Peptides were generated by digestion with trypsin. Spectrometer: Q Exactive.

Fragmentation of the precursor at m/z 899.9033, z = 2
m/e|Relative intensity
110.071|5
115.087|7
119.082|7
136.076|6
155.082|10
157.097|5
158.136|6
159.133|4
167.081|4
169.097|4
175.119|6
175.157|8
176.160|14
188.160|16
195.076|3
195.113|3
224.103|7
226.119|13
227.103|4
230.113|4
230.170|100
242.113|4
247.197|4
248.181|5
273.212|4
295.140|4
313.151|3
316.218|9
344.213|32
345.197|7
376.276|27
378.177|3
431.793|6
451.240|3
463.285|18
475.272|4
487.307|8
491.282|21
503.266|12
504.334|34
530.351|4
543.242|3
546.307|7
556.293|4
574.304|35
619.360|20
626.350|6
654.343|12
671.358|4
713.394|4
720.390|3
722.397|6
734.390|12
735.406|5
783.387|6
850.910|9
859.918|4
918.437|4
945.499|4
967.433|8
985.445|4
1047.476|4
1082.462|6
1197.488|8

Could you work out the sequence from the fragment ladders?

Since the precursor at m/z 899.9033 has charge 2+, its neutral mass is 1797.792 Da.

Start at 19.018 (water plus a proton) and follow the y series from the C-terminus:
y1 376.276: +357.258 = K(+229.16)
y2 504.334: +128.058 = Q
y3 619.360: +115.026 = D
y4 734.390: +115.030 = D
Interval from the last y ion to the full peptide (MH+): 1064.41 = a gap, not read here

b-ion series, N-terminus onward, starting at 1.007 (a proton):
b1 344.213: +343.206 = N with the terminal +229.16
b2 491.282: +147.069 = F
b3 654.343: +163.061 = Y
b4 783.387: +129.044 = E

The complement of y 734.390 lies 282.03 from b 783.387: a gap, not read here

Together the steps give (tmt)-NFYE{282.03}DDQK(tmt), with each open stretch written as its mass.

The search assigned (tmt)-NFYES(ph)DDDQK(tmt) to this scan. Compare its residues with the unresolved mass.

S(ph)D accounts for the 282.03 gap (calc. 282.025).
Its calculated mass is 1797.786 Da, and the precursor gives 1797.792.

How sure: high
Ions assigned: {"y1": 376.276, "y2": 504.334, "y3": 619.360, "y4": 734.390, "b1": 344.213, "b2": 491.282, "b3": 654.343, "b4": 783.387, "y2-NH3": 487.307, "y6-H3PO4": 918.437, "y7-H3PO4": 1047.476, "b6-H3PO4": 967.433, "b7-H3PO4": 1082.462, "b8-H3PO4": 1197.488, "a1": 316.218, "a2": 463.285, "a3": 626.350, "parent-H3PO4^2+": 850.910, "imm Y": 136.076, "whole tag": 230.170}